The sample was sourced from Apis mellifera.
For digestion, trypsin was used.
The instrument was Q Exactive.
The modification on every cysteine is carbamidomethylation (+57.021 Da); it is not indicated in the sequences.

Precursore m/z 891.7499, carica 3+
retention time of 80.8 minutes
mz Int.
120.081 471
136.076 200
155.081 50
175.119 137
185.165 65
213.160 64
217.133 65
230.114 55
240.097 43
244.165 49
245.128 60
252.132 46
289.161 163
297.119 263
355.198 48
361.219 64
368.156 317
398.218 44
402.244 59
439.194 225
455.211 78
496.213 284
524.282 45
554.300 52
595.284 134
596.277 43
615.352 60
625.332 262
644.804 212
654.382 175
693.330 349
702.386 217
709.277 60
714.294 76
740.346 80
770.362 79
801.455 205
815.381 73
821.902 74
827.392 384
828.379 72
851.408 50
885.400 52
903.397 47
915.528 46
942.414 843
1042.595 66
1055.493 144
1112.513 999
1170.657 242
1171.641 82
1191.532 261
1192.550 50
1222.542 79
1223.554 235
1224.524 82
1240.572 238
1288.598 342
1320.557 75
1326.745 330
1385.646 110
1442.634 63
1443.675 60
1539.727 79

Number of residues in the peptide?
24 residues.

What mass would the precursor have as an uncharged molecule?
2672.228 Da. Working: subtract the proton mass 1.00728 from the m/z, then multiply by 3.

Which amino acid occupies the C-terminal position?
R, arginine.

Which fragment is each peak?
1112.513 -> y10; 942.414 -> y8; 120.081 -> imm F; 827.392 -> y7; 625.332 -> y5; 1240.572 -> y11; 1223.554 -> y11-NH3; 136.076 -> imm Y; 654.382 -> b7; 1055.493 -> y9; 175.119 -> y1; 740.346 -> y6; 1222.542 -> y22-NH3^2; 1320.557 -> b12; 185.165 -> a2; 213.160 -> b2; 361.219 -> y3; 355.198 -> int. PSGI; 524.282 -> y4

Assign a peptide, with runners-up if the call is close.
IVSPSGIEDDCFIQGIDSDTYSVR
Confidence in the match: 0.99